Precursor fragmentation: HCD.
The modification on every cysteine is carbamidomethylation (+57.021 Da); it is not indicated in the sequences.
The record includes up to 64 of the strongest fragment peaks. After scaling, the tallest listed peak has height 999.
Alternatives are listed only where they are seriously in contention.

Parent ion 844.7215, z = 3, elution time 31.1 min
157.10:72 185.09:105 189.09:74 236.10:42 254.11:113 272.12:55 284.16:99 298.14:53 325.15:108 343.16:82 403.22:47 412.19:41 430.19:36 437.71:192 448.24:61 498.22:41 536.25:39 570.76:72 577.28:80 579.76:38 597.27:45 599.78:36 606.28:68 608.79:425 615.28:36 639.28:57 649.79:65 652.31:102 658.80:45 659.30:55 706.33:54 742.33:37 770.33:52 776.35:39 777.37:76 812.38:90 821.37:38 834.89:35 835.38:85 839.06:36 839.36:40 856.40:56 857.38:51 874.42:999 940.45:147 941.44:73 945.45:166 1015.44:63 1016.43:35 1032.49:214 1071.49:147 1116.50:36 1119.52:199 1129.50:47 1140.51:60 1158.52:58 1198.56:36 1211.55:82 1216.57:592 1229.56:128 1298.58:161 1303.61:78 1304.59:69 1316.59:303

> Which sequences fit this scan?
STITGSHQQMSASPSSAPAEEATEK
ID confidence: confident

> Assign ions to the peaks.
157.10 internal-SP-CO | 185.09 internal-SP | 189.09 b2 | 254.11 internal-SPS-H2O | 272.12 internal-SPS | 284.16 b3-H2O | 298.14 internal-PAE | 343.16 internal-SASP | 403.22 b4 | 437.71 y8++ | 448.24 y4 | 498.22 internal-PAEEA | 536.25 b10++ | 570.76 b11-H2O++ | 577.28 y5 | 579.76 b11++ | 599.78 y12-H2O++ | 606.28 b12-H2O++ | 608.79 y12++ | 615.28 b12++ | 649.79 b13-H2O++ | 652.31 y13++ | 658.80 b13++ | 659.30 b13++ isotope | 706.33 y6 | 742.33 b15-NH3++ | 777.37 y7 | 821.37 b17-NH3++ | 856.40 y8-H2O | 874.42 y8 | 940.45 b9 | 945.45 y9 | 1032.49 y10 | 1071.49 b10 | 1119.52 y11 | 1140.51 b11-H2O | 1158.52 b11 | 1198.56 y12-H2O | 1211.55 b12-H2O | 1216.57 y12 | 1229.56 b12 | 1298.58 b13-H2O | 1303.61 y13 | 1316.59 b13

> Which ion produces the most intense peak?
The identity of the m/z 874.42 peak is y8: the last 8 residues (PAEEATEK), charge 1+.

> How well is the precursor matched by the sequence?
The error is -0.8 ppm relative to the theoretical m/z of 844.7221.

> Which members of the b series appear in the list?
b2, b4, b9, b10, b11, b12 and b13.

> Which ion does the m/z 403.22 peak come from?
At m/z 403.22 the ion is b4, which denotes the first 4 residues (STIT), charge 1+.